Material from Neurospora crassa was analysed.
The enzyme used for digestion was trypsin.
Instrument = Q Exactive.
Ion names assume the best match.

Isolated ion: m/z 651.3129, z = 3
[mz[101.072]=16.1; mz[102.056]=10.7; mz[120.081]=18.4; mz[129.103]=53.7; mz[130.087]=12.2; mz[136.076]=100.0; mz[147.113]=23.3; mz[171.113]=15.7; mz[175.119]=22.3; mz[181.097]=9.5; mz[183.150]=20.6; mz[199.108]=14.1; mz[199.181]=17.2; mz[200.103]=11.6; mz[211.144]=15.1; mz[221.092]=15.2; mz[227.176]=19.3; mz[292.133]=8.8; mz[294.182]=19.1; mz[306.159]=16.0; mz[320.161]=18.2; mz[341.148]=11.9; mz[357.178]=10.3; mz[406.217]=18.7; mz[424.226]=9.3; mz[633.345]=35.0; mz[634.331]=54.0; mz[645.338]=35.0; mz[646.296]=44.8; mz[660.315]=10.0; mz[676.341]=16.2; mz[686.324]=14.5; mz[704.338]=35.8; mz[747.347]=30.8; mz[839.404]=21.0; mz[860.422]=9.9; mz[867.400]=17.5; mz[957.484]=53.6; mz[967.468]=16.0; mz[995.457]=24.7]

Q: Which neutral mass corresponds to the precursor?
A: Multiplying (m/z − 1.00728) by 3 gives a neutral mass of 1950.917 Da.

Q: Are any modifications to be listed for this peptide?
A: No modification to report.

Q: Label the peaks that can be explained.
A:
175.119,y1
306.159,y2
646.296,y5
747.347,y6
860.422,y7
957.484,y8
704.338,b6
867.400,b7
995.457,b8
686.324,b6-H2O
102.056,a1
676.341,a6
839.404,a7
967.468,a8
171.113,internal PT-CO
181.097,internal PT-H2O
183.150,internal PL-CO
199.108,internal PT
211.144,internal PL
341.148,internal PNE
101.072,immonium Q
136.076,immonium Y

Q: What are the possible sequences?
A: EGRPTYYQPLTPNEMR
How sure: almost certain

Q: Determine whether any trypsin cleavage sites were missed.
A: No site was missed.

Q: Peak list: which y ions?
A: y1, y2, y5, y6, y7 and y8.

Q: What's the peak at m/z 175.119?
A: The peak at m/z 175.119 comes from y1, that is, the last residue (R), charge 1+.